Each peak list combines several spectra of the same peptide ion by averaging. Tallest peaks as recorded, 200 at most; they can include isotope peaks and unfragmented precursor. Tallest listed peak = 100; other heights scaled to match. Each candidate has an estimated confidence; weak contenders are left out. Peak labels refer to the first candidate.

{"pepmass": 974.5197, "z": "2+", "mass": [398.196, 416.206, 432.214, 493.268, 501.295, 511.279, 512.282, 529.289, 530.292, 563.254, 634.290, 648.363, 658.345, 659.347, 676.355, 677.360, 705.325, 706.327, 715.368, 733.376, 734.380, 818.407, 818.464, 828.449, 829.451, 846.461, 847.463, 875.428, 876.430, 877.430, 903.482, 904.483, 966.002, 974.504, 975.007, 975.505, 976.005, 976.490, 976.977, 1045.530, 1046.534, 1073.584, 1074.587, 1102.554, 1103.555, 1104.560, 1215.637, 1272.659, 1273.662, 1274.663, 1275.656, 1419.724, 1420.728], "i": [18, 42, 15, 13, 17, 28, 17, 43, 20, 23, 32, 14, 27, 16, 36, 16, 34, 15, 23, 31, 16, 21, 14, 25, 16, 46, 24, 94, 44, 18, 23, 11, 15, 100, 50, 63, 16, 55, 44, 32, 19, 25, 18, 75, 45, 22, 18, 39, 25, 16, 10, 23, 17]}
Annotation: 432.21 (y4); 563.25 (y5 +M); 634.29 (y6 +A); 705.33 (y7 +A); 818.41 (y8 +L); 875.43 (y9 +G); 1045.53 (y11 +AV); 1102.55 (y12 +G); 1215.64 (y13 +L); 1272.66 (y14 +G); 1419.72 (y15 +F); 416.21 (b5); 529.29 (b6 +I); 676.36 (b7 +F); 733.38 (b8 +G); 846.46 (b9 +L); 903.48 (b10 +G); 1073.58 (b12 +AV); 398.20 (b5-H2O); 511.28 (b6-H2O); 658.35 (b7-H2O); 715.37 (b8-H2O); 828.45 (b9-H2O); 501.30 (a6); 648.36 (a7); 818.46 (a9); 966.00 (precursor-NH3²⁺); 974.50 (precursor²⁺); 512.28 (b6-H2O iso1); 530.29 (b6 iso1); 659.35 (b7-H2O iso1); 677.36 (b7 iso1); 706.33 (y7 iso1); 734.38 (b8 iso1); 829.45 (b9-H2O iso1); 847.46 (b9 iso1); 876.43 (y9 iso1); 877.43 (y9 iso2); 904.48 (b10 iso1); 975.01 (precursor²⁺ iso1); 975.51 (precursor²⁺ iso2); 976.01 (precursor²⁺ iso3); 1046.53 (y11 iso1); 1074.59 (b12 iso1); 1103.56 (y12 iso1); 1104.56 (y12 iso2); 1273.66 (y14 iso1); 1274.66 (y14 iso2); 1275.66 (y14 iso3); 1420.73 (y15 iso1)
Putative peptide: GSTVAIFGLGAVGLAAMEGAR
Certainty: 99%
Modified residues: none
Formula: C85H142N24O26S
Share of listed intensity explained: 93%
Bond coverage: 12 of 20
Residues the ladder does not order: G1-A5, A11-V12, E18-R21

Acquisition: organism=Zea mays. Fragmentation used: CID.